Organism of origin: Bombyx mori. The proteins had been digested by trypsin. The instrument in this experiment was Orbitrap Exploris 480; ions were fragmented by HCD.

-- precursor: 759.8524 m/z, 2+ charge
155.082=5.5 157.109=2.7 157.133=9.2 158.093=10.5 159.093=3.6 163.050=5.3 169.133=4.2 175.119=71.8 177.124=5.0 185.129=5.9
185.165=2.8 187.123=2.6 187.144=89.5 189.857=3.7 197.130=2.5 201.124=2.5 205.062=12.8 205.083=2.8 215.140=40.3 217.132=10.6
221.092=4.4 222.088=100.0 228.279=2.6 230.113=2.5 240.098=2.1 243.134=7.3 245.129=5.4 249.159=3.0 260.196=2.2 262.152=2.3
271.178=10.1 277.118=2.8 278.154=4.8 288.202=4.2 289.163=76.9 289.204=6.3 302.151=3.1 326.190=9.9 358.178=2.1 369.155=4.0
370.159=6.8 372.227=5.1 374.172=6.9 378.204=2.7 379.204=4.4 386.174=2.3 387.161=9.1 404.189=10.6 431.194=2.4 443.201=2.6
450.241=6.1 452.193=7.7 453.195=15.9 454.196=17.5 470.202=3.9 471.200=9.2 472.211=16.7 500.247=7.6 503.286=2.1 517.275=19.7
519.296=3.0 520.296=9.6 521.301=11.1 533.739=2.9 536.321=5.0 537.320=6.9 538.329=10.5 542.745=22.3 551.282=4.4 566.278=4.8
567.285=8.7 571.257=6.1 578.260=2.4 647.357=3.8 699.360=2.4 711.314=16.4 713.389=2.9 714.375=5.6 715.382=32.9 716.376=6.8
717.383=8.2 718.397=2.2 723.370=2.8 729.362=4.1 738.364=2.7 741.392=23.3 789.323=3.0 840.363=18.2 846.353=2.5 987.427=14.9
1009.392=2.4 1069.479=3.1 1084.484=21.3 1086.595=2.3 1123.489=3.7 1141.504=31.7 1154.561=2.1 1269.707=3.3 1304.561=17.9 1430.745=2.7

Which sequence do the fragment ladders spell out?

The precursor at m/z 759.8524, charge 2+, has a neutral mass of 1517.690 Da.

y series (read from the C-terminus; start 19.018, water plus a proton):
y2 278.154: +259.136 = a gap that may be K + M (this step gives no order)
y3 379.204: +101.050 = T
y4 450.241: +71.037 = A
y5 551.282: +101.041 = T
y6 711.314: +160.032 = C(+57.02)
y7 840.363: +129.049 = E
y8 987.427: +147.064 = F
y9 1084.484: +97.057 = P
y10 1141.504: +57.020 = G
y11 1304.561: +163.057 = Y
From the last y ion to the intact peptide (MH+): 214.14 = a gap that may be L/I + T (this step gives no order)

Reading from the N-terminal end, the b series starts at a proton (1.007):
b2 215.140: +214.133 = a gap that may be L/I + T (this step gives no order)
b3 378.204: +163.064 = Y
b? 1069.479: +691.275 = an unread stretch

Result: (214.133 Da)YGPFEC[+57.0215]TAT(259.136 Da), incomplete where a mass is shown.

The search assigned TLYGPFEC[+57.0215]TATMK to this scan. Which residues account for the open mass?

- TL: calculated 214.132, observed 214.133
- MK: calculated 259.135, observed 259.136
The whole peptide comes to 1517.689 Da, against 1517.690 measured.

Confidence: confident
Annotation: [(278.154, "y2"), (379.204, "y3"), (450.241, "y4"), (551.282, "y5"), (711.314, "y6"), (840.363, "y7"), (987.427, "y8"), (1084.484, "y9"), (542.745, "y9^2"), (1141.504, "y10"), (571.257, "y10^2"), (1304.561, "y11"), (215.140, "b2"), (378.204, "b3"), (1069.479, "b9"), (533.739, "y9-H2O^2"), (1123.489, "y10-H2O"), (197.130, "b2-H2O"), (187.144, "a2"), (302.151, "internal GPF"), (374.172, "internal PFE"), (431.194, "internal GPFE")]